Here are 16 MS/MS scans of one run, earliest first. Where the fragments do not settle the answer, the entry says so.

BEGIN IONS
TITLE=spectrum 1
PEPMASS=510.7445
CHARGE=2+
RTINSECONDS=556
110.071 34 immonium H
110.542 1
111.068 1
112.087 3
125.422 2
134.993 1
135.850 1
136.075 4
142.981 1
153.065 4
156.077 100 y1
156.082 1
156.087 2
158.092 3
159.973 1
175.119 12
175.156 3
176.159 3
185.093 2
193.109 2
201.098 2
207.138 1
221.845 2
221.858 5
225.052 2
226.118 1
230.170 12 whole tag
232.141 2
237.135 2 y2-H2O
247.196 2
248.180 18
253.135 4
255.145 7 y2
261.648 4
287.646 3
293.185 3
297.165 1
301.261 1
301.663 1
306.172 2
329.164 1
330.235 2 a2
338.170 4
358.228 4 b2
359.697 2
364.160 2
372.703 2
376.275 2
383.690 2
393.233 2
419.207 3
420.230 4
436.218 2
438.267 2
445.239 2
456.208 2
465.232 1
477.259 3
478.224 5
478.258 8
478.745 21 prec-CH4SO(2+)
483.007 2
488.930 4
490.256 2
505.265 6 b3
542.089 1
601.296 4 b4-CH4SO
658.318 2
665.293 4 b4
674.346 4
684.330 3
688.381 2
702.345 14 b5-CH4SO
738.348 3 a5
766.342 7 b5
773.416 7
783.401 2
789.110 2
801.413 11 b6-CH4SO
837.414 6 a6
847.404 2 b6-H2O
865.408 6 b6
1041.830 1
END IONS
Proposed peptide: [TMT6plex]-GAM[Oxidation]C[Carbamidomethyl]TVH (high, 95%)
Share of listed intensity explained: 58%
Cleavages seen: 5 of 6
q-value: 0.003

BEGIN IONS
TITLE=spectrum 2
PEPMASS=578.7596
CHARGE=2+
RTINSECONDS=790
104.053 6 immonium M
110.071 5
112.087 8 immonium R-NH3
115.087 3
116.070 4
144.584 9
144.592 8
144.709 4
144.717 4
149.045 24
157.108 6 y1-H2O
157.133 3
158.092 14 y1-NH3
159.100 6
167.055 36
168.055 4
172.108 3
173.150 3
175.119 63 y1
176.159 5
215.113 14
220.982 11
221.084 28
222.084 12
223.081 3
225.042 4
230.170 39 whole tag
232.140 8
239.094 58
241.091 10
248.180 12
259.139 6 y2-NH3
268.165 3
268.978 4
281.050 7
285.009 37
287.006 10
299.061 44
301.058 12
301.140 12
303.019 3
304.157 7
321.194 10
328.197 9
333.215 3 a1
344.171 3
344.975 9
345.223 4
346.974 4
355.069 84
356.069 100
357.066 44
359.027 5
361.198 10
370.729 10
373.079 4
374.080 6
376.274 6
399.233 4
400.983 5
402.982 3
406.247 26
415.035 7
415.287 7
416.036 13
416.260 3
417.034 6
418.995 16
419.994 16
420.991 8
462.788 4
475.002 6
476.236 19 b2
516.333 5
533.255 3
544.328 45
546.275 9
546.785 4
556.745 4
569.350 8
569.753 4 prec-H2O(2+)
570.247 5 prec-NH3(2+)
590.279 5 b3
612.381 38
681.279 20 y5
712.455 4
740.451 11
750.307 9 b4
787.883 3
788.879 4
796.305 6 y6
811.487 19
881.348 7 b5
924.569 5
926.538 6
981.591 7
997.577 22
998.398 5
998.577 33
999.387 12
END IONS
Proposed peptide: [TMT6plex]-MN[Deamidated]NC[Carbamidomethyl]MTR (high, 85%)
Share of listed intensity explained: 17%
Cleavages seen: 6 of 6
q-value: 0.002

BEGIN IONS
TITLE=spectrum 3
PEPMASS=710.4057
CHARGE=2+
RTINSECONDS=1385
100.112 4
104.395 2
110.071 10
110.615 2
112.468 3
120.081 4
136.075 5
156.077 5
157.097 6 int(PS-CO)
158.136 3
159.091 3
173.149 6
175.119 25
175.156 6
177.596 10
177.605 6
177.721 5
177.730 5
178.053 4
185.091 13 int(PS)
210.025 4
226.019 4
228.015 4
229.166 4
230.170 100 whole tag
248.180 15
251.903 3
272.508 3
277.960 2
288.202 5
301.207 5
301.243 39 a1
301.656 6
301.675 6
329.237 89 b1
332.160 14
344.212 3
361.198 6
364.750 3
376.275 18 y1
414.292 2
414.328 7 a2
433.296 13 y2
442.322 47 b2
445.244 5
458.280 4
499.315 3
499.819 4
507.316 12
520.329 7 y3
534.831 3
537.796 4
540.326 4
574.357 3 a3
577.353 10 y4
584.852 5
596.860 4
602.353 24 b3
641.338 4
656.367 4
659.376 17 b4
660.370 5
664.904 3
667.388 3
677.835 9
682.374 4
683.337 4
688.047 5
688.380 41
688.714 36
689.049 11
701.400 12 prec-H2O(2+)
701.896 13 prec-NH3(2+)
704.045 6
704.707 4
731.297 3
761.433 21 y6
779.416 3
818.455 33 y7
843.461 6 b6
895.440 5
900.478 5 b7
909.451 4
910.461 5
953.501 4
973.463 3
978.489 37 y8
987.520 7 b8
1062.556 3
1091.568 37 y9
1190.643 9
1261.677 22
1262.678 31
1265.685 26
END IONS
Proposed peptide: [TMT6plex]-VIC[Carbamidomethyl]GPSGSGK[TMT6plex] (very high, 99%)
Share of listed intensity explained: 53%
Cleavages seen: 8 of 9
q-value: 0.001

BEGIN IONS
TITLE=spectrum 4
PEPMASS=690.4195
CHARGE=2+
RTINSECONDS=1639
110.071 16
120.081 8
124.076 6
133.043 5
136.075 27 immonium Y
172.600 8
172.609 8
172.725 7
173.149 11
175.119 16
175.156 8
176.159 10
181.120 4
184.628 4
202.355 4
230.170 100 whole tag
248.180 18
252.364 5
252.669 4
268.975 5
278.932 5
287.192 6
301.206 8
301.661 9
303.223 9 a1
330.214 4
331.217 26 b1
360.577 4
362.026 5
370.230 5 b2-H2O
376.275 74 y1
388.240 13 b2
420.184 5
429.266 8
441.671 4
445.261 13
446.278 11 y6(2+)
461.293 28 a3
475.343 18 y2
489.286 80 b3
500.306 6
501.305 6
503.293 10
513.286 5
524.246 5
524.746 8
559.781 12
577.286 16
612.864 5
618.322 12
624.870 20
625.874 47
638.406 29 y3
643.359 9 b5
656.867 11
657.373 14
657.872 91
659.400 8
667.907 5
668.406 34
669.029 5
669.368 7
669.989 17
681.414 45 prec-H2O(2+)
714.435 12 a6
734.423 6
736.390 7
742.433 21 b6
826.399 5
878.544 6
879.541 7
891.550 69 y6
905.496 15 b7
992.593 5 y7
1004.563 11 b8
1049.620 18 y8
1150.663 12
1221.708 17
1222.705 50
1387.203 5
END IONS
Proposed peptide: [TMT6plex]-TGTPGVYVK[TMT6plex] (very high, 99%)
Share of listed intensity explained: 48%
Cleavages seen: 7 of 8
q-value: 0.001

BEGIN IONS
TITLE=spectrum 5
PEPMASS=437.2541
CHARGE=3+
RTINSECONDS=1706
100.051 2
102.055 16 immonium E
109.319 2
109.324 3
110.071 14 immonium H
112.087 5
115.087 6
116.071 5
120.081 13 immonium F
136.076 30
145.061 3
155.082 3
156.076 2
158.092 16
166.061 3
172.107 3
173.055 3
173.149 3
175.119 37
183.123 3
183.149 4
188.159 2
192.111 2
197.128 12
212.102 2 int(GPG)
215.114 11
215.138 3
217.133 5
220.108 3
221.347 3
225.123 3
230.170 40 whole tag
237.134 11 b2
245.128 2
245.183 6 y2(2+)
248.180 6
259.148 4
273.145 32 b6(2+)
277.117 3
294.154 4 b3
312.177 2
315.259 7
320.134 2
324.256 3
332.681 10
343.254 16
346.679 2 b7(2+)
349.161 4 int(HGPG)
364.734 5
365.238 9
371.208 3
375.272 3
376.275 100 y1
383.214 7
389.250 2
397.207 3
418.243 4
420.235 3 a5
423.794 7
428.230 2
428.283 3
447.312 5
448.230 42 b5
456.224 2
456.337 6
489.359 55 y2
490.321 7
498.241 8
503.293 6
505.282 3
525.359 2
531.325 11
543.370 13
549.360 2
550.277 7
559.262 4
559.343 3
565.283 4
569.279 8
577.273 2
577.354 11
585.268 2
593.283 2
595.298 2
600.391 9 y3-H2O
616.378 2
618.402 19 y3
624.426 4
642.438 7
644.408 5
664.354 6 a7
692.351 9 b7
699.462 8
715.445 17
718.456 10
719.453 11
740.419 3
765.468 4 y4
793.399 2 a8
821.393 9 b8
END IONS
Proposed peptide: VHGPGPFELK[TMT6plex] (very high, 99%)
Share of listed intensity explained: 47%
Cleavages seen: 7 of 9
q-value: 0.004

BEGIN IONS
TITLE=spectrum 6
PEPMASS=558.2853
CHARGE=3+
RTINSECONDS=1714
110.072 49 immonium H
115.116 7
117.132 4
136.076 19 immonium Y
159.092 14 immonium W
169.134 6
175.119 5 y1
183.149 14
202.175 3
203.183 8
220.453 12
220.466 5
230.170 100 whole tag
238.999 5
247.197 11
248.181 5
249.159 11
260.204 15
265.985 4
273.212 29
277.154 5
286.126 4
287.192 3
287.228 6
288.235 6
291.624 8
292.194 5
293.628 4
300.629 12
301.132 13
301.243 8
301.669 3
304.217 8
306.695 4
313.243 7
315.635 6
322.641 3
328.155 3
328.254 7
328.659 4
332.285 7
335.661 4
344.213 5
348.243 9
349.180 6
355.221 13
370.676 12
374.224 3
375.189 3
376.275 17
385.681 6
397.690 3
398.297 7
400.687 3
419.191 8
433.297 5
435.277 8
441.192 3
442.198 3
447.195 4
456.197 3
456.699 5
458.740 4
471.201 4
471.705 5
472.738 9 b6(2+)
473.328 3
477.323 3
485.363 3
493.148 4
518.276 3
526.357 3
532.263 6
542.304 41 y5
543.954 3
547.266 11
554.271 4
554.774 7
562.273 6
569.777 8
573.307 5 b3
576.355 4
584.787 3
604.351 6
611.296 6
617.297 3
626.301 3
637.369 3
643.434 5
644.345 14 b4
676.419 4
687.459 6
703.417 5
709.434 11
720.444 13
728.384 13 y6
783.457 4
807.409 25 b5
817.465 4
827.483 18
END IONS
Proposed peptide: [TMT6plex]-DVEAYHWPGNVR at M+1 (high, 90%)
Share of listed intensity explained: 34%
Cleavages seen: 6 of 11
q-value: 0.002

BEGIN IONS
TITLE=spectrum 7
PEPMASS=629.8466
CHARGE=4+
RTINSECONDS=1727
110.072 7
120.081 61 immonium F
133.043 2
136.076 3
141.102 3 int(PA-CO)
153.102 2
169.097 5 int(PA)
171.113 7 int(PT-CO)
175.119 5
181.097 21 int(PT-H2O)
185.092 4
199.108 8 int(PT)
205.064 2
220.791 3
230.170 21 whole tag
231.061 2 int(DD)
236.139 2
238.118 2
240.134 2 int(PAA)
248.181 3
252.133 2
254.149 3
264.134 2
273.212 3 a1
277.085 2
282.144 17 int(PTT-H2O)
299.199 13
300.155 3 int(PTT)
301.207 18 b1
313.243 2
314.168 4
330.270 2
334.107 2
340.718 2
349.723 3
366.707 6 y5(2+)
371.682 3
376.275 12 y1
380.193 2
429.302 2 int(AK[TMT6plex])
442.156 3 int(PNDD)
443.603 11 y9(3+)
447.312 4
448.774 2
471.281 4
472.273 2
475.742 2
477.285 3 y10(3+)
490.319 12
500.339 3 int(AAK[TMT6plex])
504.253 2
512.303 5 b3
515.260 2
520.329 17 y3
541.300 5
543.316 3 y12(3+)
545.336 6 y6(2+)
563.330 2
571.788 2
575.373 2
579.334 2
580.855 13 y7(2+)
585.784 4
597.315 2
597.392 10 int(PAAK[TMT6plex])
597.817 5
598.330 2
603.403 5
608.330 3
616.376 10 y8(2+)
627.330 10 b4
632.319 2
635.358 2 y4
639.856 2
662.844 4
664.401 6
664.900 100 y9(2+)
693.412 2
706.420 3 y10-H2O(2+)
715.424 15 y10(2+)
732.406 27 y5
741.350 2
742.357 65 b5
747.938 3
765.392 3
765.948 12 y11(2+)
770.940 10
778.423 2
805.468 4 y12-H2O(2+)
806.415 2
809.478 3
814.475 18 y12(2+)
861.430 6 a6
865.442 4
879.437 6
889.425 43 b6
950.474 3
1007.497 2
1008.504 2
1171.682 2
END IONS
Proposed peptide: [TMT6plex]-APNDDFPTTPAAK[TMT6plex]PDGSK[TMT6plex] (very high, 99%)
Share of listed intensity explained: 74%
Cleavages seen: 15 of 17
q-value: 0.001

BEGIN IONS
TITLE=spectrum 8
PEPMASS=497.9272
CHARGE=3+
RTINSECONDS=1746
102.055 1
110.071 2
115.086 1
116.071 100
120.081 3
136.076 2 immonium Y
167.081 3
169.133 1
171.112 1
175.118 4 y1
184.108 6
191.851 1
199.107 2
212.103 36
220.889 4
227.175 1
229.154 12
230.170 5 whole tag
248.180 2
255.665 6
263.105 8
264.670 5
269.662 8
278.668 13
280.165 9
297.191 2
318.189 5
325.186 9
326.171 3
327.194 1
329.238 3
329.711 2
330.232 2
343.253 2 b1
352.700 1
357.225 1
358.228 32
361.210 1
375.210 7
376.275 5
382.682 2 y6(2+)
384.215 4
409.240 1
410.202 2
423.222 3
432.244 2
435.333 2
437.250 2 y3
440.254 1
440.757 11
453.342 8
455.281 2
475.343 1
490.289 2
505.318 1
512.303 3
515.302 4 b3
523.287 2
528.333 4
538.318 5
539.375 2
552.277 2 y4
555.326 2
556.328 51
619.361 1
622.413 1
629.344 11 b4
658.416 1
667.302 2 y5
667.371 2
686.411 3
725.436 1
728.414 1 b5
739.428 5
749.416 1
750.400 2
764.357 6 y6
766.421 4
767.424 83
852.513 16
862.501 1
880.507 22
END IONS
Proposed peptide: [TMT6plex]-IGDNVPDDYVR (high, 90%)
Share of listed intensity explained: 7%
Cleavages seen: 8 of 10
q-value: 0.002

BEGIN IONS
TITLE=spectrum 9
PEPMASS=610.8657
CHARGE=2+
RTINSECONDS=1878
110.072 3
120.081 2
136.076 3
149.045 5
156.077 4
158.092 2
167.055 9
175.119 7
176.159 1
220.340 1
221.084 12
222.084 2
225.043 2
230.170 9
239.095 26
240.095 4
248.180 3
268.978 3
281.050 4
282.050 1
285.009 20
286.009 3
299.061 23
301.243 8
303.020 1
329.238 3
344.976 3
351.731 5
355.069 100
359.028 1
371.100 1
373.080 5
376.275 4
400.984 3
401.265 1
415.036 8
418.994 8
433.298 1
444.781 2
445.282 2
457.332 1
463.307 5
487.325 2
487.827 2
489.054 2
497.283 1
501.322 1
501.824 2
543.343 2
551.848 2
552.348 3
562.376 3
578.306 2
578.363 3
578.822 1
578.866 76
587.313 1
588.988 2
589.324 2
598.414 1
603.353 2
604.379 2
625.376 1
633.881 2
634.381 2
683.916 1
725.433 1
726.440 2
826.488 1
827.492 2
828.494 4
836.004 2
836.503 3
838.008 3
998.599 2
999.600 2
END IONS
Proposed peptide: unassigned

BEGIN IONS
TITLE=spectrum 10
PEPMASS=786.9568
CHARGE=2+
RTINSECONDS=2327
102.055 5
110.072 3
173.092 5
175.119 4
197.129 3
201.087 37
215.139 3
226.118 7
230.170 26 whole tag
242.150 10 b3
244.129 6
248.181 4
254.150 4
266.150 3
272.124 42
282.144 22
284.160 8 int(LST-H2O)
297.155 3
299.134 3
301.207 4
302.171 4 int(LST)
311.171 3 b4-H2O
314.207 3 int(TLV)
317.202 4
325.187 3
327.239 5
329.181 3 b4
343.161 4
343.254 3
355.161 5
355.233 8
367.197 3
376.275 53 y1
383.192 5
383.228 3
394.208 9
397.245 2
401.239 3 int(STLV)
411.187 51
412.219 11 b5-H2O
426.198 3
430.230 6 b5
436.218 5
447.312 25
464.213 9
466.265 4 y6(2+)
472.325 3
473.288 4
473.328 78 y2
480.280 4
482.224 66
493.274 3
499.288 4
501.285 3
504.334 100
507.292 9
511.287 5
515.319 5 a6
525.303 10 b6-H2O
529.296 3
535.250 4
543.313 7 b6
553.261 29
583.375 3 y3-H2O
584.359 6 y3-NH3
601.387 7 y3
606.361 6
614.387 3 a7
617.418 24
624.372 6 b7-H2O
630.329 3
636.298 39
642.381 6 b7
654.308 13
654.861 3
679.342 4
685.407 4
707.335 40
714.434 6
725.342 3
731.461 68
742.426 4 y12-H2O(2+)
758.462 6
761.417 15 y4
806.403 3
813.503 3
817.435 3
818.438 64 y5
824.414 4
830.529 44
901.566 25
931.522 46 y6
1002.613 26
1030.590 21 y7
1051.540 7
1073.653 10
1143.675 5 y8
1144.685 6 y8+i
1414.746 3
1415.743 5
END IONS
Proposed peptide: AGLSTLVLGC[Carbamidomethyl]QPK[TMT6plex] (very high, 99%)
Share of listed intensity explained: 32%
Cleavages seen: 10 of 12
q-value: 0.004

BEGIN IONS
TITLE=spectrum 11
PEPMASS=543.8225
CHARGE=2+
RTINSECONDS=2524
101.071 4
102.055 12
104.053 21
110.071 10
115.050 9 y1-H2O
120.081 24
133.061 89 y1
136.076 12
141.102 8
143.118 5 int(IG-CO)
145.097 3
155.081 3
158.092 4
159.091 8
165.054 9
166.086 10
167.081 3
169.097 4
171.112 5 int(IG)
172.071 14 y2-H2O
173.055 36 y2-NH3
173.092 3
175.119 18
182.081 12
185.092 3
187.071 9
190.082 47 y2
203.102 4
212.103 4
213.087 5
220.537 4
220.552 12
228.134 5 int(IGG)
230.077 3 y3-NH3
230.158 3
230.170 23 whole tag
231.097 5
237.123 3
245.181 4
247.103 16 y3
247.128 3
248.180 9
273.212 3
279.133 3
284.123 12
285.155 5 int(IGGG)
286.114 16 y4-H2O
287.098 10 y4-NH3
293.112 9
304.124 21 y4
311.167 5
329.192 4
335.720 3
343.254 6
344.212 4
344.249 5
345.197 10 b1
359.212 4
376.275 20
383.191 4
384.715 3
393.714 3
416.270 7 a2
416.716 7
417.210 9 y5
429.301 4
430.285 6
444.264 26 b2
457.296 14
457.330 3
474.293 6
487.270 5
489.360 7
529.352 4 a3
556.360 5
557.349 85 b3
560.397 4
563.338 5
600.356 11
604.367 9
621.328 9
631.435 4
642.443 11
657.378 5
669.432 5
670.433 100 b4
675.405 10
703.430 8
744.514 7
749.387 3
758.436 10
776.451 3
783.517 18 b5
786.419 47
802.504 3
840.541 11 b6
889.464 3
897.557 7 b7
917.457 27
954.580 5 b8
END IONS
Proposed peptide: [TMT6plex]-DVLIIGGGN (very high, 99%)
Share of listed intensity explained: 51%
Cleavages seen: 8 of 8
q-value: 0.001

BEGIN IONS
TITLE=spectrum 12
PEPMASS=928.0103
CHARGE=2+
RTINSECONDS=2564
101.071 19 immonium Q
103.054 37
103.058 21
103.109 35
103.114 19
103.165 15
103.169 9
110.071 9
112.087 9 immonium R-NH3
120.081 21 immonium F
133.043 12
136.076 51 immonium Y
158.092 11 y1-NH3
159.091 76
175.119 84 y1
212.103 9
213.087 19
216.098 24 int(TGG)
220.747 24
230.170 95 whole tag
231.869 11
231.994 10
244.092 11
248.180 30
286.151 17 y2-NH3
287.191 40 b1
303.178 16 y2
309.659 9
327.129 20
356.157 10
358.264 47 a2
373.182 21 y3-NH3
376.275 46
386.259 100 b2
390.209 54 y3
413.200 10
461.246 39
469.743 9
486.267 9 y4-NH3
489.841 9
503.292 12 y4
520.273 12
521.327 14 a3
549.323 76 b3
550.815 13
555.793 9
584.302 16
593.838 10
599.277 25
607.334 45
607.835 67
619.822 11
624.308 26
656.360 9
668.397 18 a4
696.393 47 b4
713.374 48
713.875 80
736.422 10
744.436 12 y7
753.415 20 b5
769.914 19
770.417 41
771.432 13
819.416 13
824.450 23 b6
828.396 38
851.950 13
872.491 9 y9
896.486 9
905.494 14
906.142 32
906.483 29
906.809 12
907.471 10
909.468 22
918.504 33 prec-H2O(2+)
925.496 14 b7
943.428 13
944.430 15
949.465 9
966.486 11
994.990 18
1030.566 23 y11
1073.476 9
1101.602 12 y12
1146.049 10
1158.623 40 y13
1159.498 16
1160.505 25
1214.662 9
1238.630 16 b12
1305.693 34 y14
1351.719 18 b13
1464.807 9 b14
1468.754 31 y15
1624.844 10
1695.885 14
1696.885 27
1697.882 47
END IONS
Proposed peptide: [TMT6plex]-GVYFGATGGAGALLSQR at M+1 (very high, 99%)
Share of listed intensity explained: 44%
Cleavages seen: 14 of 16
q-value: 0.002

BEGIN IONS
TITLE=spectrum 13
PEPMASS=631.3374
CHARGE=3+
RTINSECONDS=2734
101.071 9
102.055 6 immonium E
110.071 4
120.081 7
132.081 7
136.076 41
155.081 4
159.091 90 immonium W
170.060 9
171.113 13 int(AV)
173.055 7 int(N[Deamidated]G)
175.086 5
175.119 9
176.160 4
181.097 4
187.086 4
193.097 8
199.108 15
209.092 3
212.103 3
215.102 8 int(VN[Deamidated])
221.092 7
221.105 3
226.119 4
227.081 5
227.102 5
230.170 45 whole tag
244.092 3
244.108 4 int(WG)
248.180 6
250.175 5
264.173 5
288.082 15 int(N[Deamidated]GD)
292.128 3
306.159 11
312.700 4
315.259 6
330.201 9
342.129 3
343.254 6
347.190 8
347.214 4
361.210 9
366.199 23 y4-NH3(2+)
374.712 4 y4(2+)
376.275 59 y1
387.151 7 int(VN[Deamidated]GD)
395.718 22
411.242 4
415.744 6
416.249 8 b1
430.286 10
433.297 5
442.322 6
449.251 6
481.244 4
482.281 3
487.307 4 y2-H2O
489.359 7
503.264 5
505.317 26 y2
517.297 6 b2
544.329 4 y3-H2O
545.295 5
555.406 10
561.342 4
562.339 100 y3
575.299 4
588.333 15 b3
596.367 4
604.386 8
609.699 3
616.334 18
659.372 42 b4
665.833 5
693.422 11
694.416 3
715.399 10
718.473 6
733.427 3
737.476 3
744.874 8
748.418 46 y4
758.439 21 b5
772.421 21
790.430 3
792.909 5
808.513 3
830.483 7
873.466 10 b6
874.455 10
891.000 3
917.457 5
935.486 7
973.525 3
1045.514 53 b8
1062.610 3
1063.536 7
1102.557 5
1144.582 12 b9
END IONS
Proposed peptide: [TMT6plex]-WTAAVN[Deamidated]GDVWGEK[TMT6plex] (very high, 99%)
Share of listed intensity explained: 55%
Cleavages seen: 11 of 12
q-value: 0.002

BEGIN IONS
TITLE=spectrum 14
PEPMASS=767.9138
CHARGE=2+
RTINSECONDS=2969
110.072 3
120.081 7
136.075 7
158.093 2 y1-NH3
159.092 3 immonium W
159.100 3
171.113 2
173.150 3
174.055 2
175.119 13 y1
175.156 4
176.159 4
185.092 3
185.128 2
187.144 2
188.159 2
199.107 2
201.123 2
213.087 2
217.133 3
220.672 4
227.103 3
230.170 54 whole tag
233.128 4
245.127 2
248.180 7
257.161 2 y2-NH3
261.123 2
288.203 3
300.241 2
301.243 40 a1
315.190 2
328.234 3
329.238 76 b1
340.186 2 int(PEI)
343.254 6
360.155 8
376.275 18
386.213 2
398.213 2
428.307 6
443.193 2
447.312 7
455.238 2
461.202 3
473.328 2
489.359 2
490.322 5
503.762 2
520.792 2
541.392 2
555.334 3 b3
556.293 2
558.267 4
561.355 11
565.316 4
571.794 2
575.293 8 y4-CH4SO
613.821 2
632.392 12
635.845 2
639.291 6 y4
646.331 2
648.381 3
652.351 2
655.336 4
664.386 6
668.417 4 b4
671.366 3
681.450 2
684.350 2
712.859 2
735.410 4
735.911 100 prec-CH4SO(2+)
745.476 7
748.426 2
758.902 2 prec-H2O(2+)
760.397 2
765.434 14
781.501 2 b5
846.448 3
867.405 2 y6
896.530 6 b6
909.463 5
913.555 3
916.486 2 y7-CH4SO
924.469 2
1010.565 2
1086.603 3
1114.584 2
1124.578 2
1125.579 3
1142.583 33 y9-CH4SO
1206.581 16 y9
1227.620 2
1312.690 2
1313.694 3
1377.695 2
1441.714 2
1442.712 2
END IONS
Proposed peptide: [TMT6plex]-VPEILDW[Dioxidation]M[Oxidation]VR (high, 90%)
Share of listed intensity explained: 57%
Cleavages seen: 6 of 9
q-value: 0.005

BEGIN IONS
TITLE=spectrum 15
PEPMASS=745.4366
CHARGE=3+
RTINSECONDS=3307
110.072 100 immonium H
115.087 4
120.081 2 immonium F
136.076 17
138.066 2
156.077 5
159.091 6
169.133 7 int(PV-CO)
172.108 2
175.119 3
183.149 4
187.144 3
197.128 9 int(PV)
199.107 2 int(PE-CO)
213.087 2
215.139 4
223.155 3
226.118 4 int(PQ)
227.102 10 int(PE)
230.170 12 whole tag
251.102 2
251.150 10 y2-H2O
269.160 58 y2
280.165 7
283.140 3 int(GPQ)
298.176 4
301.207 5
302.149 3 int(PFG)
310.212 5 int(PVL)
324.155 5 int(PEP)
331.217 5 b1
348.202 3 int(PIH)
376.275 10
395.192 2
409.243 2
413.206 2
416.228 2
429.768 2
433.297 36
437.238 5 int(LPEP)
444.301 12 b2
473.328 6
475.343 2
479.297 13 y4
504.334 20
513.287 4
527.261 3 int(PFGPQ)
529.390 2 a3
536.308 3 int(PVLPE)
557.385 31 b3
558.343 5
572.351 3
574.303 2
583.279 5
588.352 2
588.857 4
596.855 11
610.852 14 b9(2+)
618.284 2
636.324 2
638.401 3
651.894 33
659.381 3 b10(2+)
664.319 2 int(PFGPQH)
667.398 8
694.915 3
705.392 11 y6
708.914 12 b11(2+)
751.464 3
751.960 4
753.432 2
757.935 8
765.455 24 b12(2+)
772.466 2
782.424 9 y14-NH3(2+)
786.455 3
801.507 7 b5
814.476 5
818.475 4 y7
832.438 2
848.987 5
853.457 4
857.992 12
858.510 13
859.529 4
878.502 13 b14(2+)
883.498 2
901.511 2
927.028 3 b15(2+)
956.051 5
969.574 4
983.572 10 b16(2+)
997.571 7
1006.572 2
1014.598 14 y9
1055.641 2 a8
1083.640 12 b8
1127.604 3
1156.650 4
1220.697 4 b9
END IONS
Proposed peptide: [TMT6plex]-TIIPFGPQHPVLPEPIHL (very high, 99%)
Share of listed intensity explained: 57%
Cleavages seen: 12 of 17
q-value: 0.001

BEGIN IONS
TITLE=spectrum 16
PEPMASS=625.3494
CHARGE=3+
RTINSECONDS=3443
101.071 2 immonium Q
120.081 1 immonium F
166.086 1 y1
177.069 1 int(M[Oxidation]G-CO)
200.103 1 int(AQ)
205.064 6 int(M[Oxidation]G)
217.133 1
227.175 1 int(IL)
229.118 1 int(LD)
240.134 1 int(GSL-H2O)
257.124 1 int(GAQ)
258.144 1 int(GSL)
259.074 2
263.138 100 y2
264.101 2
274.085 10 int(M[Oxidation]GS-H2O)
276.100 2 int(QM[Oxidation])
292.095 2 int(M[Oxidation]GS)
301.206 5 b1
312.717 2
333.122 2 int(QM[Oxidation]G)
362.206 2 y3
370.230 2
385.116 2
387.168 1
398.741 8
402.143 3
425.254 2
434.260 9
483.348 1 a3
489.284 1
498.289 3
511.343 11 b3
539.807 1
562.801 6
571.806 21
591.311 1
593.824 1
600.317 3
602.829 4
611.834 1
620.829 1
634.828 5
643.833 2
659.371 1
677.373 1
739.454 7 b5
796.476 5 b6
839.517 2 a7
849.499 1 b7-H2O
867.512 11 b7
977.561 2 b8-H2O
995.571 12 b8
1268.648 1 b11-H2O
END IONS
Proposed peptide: [TMT6plex]-APILDGAQM[Oxidation]GSLLVPF (very high, 99%)
Share of listed intensity explained: 69%
Cleavages seen: 9 of 15
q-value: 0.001

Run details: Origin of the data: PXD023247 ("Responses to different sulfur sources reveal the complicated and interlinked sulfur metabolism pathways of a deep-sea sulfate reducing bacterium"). The analysed material came from Oceanidesulfovibrio marinus. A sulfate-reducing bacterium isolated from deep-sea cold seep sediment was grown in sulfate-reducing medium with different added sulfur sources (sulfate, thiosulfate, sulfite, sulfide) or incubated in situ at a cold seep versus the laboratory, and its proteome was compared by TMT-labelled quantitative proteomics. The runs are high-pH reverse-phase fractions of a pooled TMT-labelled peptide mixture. Experimental condition: run type: fraction series; strain: CS1; material: cells. Protease used: trypsin. MS/MS on Q Exactive Plus, fragmentation by HCD.